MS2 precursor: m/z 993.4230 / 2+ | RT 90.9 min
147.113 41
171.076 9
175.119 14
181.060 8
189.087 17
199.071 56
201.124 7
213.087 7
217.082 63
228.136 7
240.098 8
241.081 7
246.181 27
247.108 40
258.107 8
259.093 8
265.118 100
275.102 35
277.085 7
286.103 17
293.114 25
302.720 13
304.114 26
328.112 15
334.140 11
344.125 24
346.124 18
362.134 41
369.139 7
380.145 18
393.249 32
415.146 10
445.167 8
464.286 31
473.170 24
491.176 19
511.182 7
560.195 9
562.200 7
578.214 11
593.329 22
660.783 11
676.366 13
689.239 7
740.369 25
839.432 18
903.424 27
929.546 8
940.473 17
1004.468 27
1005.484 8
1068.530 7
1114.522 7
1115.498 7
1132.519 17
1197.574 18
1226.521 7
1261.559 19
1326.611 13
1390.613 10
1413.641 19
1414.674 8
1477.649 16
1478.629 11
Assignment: EYSESEEQTYM(+15.99)EAFVK, 99%
Source protein: Cathepsin L-like (cpl-1, O45734); Organism: Caenorhabditis elegans
Fragment ions:
- y1, 147.113
- SE-CO internal, 189.087
- SE-H2O internal, 199.071
- SE internal, 217.082
- EQ-H2O internal, 240.098
- EE-H2O internal, 241.081
- y2, 246.181
- EQ internal, 258.107
- EE internal, 259.093
- a2, 265.118
- b2-H2O, 275.102
- M(+15.99)E internal, 277.085
- SES-H2O internal, 286.103
- b2, 293.114
- SES internal, 304.114
- ESE-H2O internal, 328.112
- ESE internal, 346.124
- b3-H2O, 362.134
- b3, 380.145
- y3, 393.249
- y4, 464.286
- b4-H2O, 491.176
- YM(+15.99)EA internal, 511.182
- b5-H2O, 578.214
- y5, 593.329
- y6-CH4SO, 676.366
- y6, 740.369
- y7-CH4SO, 839.432
- y7, 903.424
- y8-CH4SO, 940.473
- y8, 1004.468
- y9-CH4SO, 1068.530
- y9-H2O, 1114.522
- y9-NH3, 1115.498
- y9, 1132.519
- y10-CH4SO, 1197.574
- y10, 1261.559
- y11-CH4SO, 1326.611
- y11, 1390.613
- y12, 1477.649

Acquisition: Organisms in this study: Caenorhabditis elegans and Homo sapiens. Protein cleavage by trypsin. MS instrument: Q Exactive HF | fragmentation: HCD.